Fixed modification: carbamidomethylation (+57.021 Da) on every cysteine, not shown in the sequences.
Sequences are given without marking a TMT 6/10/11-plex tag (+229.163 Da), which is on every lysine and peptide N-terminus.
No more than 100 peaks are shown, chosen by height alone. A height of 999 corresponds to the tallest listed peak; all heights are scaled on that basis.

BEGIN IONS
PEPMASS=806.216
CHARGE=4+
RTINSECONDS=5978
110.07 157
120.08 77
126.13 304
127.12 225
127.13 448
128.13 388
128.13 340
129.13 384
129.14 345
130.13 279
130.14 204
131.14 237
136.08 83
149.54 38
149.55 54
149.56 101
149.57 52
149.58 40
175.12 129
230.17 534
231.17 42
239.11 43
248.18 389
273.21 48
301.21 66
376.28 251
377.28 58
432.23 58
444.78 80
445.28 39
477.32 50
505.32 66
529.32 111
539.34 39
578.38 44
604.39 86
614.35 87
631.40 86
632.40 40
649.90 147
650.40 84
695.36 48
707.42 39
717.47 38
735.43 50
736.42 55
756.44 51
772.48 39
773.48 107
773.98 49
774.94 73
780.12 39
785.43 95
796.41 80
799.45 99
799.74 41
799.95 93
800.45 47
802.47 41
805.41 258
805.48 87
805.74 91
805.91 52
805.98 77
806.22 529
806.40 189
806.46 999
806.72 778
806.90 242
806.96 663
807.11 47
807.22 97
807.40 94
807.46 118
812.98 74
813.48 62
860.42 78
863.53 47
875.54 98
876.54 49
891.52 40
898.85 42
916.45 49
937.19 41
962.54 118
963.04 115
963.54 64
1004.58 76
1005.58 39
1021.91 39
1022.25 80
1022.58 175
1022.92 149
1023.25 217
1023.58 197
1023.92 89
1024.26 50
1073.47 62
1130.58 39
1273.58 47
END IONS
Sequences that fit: {"AIN[Deamidated]QAGVGKPSDLAGPVVAETRPGTK": "98%"}
Formula: C133[13C]12H244N35[15N]3O43; Cleavages seen: 12 of 25; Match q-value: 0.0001
What each peak is:
  376.28 y1
  477.32 y2
  631.40 y4
  444.78 y6++
  756.44 y13++
  812.98 y14++
  962.54 y17++
  780.12 y19+++
  301.21 b1
  529.32 b3
  785.43 b6
  649.90 b9++
  799.45 b12++
  891.52 b14++
  273.21 a1
  806.22 precursor++++
  230.17 cleaved tag
  126.13 reporter ion
  127.12 reporter ion
  127.13 reporter ion
  128.13 reporter ion
  128.13 reporter ion
  129.13 reporter ion
  129.14 reporter ion
  130.13 reporter ion
  130.14 reporter ion
  131.14 reporter ion
  231.17 cleaved tag isotope
  377.28 y1 isotope
  445.28 y6++ isotope
  632.40 y4 isotope
  650.40 b9++ isotope
  799.95 b12++ isotope
  800.45 b12++ 2nd isotope
  806.46 precursor++++ isotope
  806.72 precursor++++ 2nd isotope
  806.96 precursor++++ 3rd isotope
  813.48 y14++ isotope
  963.04 y17++ isotope
  963.54 y17++ 2nd isotope

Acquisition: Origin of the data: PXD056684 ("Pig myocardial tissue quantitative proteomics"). Source species: Sus scrofa domesticus. Peptides were produced with trypsin as the protease. Instrument and fragmentation method: Orbitrap Fusion, HCD.